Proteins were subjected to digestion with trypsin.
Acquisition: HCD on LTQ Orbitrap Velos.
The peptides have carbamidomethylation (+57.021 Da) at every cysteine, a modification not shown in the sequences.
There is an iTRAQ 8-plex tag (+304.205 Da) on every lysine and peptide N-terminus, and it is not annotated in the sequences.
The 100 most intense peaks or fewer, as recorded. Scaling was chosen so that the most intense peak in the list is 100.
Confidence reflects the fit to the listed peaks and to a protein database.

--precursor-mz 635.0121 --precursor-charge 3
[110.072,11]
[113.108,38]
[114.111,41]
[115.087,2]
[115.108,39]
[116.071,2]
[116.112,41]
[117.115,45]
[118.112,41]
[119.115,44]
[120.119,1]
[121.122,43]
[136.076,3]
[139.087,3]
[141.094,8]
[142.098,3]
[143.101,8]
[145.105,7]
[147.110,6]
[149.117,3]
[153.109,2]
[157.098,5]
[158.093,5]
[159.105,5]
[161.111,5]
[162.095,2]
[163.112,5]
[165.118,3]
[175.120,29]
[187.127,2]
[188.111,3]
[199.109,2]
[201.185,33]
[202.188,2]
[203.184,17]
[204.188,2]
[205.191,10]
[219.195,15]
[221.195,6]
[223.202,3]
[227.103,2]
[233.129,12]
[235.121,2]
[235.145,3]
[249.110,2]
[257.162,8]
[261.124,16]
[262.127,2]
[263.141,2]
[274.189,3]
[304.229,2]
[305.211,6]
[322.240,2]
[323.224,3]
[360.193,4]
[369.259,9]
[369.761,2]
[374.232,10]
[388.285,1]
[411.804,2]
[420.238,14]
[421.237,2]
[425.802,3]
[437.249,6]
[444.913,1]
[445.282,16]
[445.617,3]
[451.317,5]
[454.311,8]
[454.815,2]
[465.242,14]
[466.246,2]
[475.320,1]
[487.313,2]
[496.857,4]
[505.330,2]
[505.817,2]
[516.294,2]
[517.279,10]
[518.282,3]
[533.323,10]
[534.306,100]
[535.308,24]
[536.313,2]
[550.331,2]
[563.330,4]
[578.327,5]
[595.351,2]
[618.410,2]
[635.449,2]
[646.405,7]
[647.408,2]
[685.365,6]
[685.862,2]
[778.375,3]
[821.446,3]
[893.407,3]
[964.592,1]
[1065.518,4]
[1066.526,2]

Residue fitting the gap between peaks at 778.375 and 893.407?
The difference is 115.032, which corresponds to aspartate (D), residue mass 115.027.

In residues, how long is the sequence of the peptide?
Length: 10 residues.

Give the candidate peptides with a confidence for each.
CLKDEDPYVR (near certain, 99%)

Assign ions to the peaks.
y1 (175.12); y2 (274.19); y3 (437.25); y4 (534.31); y6 (778.38); y7 (893.41); b1 (465.24); b2 (578.33); b3++ (505.82); b4++ (563.33); b6++ (685.37); y1-NH3 (158.09); y2-NH3 (257.16); y4-H2O (516.29); y4-NH3 (517.28); a2 (550.33); int. PYV (360.19); Imm-Y (136.08); intact tag (305.21); reporter ion (113.11); reporter ion (114.11); reporter ion (115.11); reporter ion (116.11); reporter ion (117.12); reporter ion (118.11); reporter ion (119.12); reporter ion (120.12); reporter ion (121.12); b1 isotope (466.25); y4-NH3 isotope (518.28); y4 isotope (535.31); y4 2nd isotope (536.31); b6++ isotope (685.86)

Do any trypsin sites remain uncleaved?
It contains 1, located after K3.

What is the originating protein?
AP-1 complex subunit beta-1 (Ap1b1, P52303, Rattus norvegicus), residues 129 to 138; number of other genes with the same peptide: 1.